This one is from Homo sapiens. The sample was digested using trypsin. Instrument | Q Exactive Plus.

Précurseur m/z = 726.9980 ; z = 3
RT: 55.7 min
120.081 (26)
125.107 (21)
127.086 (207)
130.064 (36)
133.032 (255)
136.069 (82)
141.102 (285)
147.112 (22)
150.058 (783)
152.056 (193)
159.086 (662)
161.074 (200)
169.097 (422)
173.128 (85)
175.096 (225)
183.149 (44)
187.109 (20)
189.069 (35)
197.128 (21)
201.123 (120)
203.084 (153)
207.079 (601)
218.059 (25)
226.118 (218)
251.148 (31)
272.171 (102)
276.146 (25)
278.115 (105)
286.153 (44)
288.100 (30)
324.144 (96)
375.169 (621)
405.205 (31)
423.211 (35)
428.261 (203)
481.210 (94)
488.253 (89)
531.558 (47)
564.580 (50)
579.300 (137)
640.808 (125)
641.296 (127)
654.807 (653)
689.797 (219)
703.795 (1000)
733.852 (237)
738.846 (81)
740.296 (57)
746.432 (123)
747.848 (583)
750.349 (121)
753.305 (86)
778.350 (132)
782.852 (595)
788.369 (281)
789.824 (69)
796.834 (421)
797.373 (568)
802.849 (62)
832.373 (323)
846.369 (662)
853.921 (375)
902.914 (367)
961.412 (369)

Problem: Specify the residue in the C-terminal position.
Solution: Methionine (M).

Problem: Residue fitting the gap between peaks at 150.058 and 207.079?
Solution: With a residue mass of 57.021, glycine (G) matches the gap of 57.021.

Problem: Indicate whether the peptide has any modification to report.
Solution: Yes. Reportable: phosphorylation on S10.

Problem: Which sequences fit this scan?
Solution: LSSESHHGGS[Phospho]PIHWVLPAGM
Match confidence: very high, 98%
Other possibilities: -

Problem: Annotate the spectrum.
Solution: 141.102 PA-CO internal, 150.058 y1, 169.097 PA internal, 173.128 a2, 189.069 y2-H2O, 201.123 b2, 207.079 y2, 226.118 PAG internal, 251.148 IH internal, 278.115 y3, 286.153 WV internal, 324.144 HW internal, 375.169 y4, 423.211 HWV internal, 481.210 b10-H3PO4^2+, 488.253 y5, 654.807 b13-H3PO4^2+, 703.795 b13^2+, 746.432 PIHWVL internal, 747.848 b14-H3PO4^2+, 750.349 a7, 778.350 b7, 796.834 b14^2+, 797.373 b15-H3PO4^2+, 846.369 b15^2+, 853.921 b16-H3PO4^2+, 902.914 b16^2+, 961.412 b10-H3PO4